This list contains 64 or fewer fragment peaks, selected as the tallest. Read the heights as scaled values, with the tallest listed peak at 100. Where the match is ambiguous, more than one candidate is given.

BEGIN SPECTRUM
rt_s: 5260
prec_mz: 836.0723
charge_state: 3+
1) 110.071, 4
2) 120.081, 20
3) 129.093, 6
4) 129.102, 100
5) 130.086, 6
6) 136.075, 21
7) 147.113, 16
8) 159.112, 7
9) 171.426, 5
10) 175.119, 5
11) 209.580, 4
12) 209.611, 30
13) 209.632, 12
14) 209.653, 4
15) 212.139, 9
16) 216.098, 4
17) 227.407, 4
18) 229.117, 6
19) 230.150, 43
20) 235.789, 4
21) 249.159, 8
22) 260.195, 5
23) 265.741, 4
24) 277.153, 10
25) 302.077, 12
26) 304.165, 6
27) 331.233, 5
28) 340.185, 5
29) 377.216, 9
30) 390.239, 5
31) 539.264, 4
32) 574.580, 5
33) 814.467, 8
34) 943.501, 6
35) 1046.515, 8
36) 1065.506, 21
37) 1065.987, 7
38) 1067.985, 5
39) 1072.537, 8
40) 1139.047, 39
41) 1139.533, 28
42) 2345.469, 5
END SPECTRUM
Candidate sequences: {"TKFGFDDAFNYKEEPDLSAALK": "90%"}
Modifications: none
Chemical formula: C115H168N26O37
Mass error: -4.5 ppm
Neutral mass: 2505.195 Da
Stretches of unproven order: T1-K2, G4-K12, P15-A19
Ion assignments:
  120.081 Imm-F
  129.102 y1-H2O
  130.086 y1-NH3
  136.075 Imm-Y
  147.113 y1
  212.139 b2-H2O
  229.117 int(DL)
  230.150 b2
  260.195 y2
  331.233 y3
  377.216 b3
  814.467 y8
  943.501 y9
  1065.506 y19 2+
  1072.537 y10
  1139.047 y20 2+

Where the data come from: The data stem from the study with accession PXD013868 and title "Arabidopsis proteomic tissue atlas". The sample material stems from Arabidopsis thaliana. Conditions of this sample: strain: Columbia-0; genotype: wild type. The protein sample was treated with trypsin for digestion. Fragmentation was carried out by HCD, with Q Exactive HF as the instrument.